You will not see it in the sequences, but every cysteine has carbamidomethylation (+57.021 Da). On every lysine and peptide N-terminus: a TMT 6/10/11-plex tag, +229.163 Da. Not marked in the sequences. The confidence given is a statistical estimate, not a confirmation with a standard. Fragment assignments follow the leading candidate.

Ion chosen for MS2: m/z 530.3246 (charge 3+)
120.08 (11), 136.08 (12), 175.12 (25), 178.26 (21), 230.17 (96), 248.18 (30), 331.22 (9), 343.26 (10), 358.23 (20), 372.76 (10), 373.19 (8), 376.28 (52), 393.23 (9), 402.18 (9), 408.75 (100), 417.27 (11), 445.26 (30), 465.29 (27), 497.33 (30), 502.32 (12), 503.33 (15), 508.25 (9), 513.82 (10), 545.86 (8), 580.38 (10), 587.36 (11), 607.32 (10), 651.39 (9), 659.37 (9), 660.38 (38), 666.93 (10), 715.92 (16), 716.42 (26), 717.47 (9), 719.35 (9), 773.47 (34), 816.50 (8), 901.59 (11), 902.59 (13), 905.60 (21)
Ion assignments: 120.08 is F immonium, 175.12 is y1, 230.17 is whole tag, 373.19 is int. PFQ, 408.75 is b3++, 465.29 is b4++, 513.82 is b5++, 587.36 is b6++, 651.39 is b7++, 660.38 is y5, 773.47 is y6, 816.50 is b3
Candidates, best first: {"KNDIPFQLR": "99%"}
PTMs: only the fixed ones; Calculated mass: 1587.9503 Da; Matched intensity: 46%; Taxon: Cricetulus griseus; Precursor neutral mass: 1587.952 Da; Residues the ladder does not order: K1-D3

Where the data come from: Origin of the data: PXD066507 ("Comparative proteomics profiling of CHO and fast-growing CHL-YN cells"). Taxonomy: Cricetulus griseus. Sample conditions: tmt channels: CHO-K1-IgG cells, CHL-YN-IgG cells, lung tissue (triplicates); fraction: 12. The peptides result from digestion with trypsin. Precursors were fragmented using HCD; instrument: Orbitrap Fusion Lumos.